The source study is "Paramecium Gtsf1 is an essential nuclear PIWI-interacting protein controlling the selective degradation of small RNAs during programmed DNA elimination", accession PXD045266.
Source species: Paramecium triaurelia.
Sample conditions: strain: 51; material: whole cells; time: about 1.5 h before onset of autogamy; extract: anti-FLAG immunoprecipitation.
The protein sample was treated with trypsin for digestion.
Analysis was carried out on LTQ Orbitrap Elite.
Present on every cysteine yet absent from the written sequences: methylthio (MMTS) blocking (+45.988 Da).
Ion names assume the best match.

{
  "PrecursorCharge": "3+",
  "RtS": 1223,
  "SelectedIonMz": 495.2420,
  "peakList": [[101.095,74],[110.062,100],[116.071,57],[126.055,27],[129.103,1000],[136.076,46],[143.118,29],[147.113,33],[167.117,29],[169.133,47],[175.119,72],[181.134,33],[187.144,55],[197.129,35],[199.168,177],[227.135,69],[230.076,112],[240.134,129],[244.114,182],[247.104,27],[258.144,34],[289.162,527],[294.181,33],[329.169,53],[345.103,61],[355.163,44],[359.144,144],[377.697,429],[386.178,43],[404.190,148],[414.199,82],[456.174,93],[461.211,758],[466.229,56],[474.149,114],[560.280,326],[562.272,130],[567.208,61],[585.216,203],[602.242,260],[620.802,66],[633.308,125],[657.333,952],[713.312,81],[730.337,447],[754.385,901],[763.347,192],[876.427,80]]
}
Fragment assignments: internal-PV-CO 169.133, y1 175.119, internal-PV 197.129, internal-DN 230.076, internal-EK-H2O 240.134, internal-EK 258.144, y3 289.162, internal-PPV 294.181, y7 2+ 329.169, internal-DDN 345.103, y8 2+ 377.697, y4-H2O 386.178, y4 404.190, b7 2+ 414.199, b4-NH3 456.174, y5 461.211, internal-PPVGN(deam) 466.229, internal-DDNE 474.149, y6 560.280, b5-NH3 585.216, b5 602.242, y12 2+ 620.802, y7 657.333, b6-NH3 713.312, b6 730.337, y8 754.385
Assignment: KDDNEKPPVGN(deam)GGR
How sure: 0.99
Calculated mass: 1482.7063 Da | Precursor error: -1.4 ppm | Backbone bonds with an ion: 9 of 13 | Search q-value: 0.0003 | Neutral mass: 1482.704 Da